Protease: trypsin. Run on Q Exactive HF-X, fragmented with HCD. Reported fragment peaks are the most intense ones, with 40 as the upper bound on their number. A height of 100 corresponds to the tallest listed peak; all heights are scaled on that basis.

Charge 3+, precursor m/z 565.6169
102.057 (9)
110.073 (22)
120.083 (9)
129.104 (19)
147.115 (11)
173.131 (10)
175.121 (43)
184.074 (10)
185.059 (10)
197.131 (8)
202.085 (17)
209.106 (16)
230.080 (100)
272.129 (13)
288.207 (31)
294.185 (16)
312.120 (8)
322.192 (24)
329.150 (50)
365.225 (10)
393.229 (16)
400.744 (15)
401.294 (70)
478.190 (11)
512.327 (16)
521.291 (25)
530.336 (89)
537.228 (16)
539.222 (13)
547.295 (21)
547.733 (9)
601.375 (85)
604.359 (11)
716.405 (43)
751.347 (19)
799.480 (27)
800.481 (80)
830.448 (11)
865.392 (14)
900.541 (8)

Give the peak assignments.
imm. E = 102.057, imm. H = 110.073, y1 = 175.121, internal DN-CO = 202.085, internal AH = 209.106, internal DN = 230.080, y2 = 288.207, b3 = 322.192, b4 = 393.229, y3 = 401.294, y4-H2O = 512.327, b5 = 521.291, y4 = 530.336, b10-NH3(2+) = 539.222, b10(2+) = 547.733, y5 = 601.375, y6 = 716.405, b7 = 751.347, y7 = 830.448, b8 = 865.392

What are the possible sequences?
- IAHAQN(+0.98)DNNDAELLR (prob. 0.90)
- IAHAQNDN(+0.98)NDAELLR (prob. 0.05)
The peaks do not settle the modification site.

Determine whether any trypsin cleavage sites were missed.
There are none.

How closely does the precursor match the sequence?
The error is +15.9 ppm relative to the theoretical m/z of 565.6079.